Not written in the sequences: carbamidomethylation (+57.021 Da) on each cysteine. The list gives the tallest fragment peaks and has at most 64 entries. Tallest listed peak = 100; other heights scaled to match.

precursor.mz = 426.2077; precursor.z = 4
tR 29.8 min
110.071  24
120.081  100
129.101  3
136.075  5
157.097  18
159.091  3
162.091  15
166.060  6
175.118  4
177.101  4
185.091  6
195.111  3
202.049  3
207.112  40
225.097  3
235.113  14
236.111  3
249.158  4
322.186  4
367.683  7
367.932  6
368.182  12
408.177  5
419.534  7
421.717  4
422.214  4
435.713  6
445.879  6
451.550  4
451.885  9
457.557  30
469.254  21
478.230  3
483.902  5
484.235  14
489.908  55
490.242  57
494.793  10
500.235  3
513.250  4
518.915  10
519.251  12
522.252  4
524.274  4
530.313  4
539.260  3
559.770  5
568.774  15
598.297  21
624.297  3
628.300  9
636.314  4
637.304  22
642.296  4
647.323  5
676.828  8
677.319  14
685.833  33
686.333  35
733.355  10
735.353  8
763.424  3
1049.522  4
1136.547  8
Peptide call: FSPPHSSLNHEFFR
Chance of being right: 0.99
PTMs: none | Error: -2.5 ppm | Matched intensity: 78% | Observed mass: 1700.802 Da | Stretches of unproven order: S7-N9
Annotation: y1 175.118 | y2 322.186 | y3 469.254 | y4 598.297 | y5 735.353 | y5++ 368.182 | y8 1049.522 | y9 1136.547 | y9++ 568.774 | y10++ 637.304 | y11++ 685.833 | y11+++ 457.557 | y12+++ 489.908 | y12++++ 367.683 | y13+++ 518.915 | b9++ 484.235 | y9-H2O++ 559.770 | y10-H2O++ 628.300 | y11-H2O++ 676.828 | y11-NH3++ 677.319 | a2 207.112 | internal-SP-CO 157.097 | internal-SP 185.091 | internal-PP 195.111 | internal-HS 225.097 | imm H 110.071 | imm F 120.081 | y12++++ iso1 367.932 | y12+++ iso1 490.242 | y13+++ iso1 519.251 | y11++ iso1 686.333

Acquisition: Experimental condition: run type: standard. MS2 fragmentation method: HCD. The sample consists of synthetic peptides.